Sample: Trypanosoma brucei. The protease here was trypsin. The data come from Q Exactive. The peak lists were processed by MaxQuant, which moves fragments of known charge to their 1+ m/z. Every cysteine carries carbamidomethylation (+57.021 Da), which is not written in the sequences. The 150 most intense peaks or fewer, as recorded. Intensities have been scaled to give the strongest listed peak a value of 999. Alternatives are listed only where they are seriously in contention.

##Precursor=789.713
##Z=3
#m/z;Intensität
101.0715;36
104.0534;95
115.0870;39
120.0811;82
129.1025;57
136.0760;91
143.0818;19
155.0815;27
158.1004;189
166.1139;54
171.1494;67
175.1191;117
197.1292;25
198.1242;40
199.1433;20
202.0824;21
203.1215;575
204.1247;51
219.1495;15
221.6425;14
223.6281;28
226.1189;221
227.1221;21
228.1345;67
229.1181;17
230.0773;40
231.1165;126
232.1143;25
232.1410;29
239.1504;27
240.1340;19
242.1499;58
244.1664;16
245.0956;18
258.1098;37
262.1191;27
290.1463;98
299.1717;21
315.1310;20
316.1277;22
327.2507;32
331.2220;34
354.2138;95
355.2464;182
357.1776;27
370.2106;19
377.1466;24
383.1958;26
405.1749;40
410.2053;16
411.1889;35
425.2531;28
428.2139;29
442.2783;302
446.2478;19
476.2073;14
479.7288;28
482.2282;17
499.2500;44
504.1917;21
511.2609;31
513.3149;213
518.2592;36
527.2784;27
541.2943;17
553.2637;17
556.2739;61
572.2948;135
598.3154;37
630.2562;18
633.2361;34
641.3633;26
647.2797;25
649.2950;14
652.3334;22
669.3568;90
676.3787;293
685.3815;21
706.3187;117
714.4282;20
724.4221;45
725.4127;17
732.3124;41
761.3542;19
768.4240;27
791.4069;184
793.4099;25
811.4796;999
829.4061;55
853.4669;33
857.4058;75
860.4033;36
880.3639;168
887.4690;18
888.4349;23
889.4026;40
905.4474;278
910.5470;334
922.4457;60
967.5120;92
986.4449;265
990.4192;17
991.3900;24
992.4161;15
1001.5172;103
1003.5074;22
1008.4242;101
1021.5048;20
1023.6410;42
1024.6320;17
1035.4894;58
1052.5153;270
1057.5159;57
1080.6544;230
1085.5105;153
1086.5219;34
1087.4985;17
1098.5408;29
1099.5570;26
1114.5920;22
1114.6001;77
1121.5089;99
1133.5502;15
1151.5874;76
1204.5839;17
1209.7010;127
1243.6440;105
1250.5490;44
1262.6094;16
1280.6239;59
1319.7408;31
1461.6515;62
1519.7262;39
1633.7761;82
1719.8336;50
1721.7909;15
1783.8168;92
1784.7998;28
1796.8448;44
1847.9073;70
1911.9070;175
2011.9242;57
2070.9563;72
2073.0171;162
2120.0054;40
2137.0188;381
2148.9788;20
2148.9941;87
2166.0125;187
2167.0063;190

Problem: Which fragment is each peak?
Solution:
imm Q	101.0715
imm M	104.0534
imm F	120.0811
imm Y	136.0760
y1	175.1191
a2	203.1215
a2 iso1	204.1247
y4++	221.6425
b2	231.1165
y2	232.1410
int. PQK	354.2138
int. FND	377.1466
y4-NH3	425.2531
y4	442.2783
int. PM[+15.9949]CV	504.1917
y5	513.3149
int. PM[+15.9949]CVE	633.2361
y6	676.3787
y7	791.4069
y8	905.4474
y9-NH3	1035.4894
y9	1052.5153
y10	1151.5874
y11-H2O	1262.6094
y11	1280.6239
y15	1783.8168
y16-CH4SO	1847.9073
y16	1911.9070
y18-CH4SO	2073.0171
y18-NH3	2120.0054
y18	2137.0188

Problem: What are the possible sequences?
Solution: MVPQKPM[+15.9949]CVEVFNDYAPLGR - 0.99

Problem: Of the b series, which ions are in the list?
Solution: b2.

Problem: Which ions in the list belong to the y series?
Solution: y1, y2, y4, y5, y6, y7, y8, y9, y10, y11, y15, y16 and y18.

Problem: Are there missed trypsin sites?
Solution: No missed cleavages.

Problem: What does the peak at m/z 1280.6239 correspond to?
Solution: The ion observed at m/z 1280.6239 is y11. It represents the last 11 residues (EVFNDYAPLGR), charge 1+.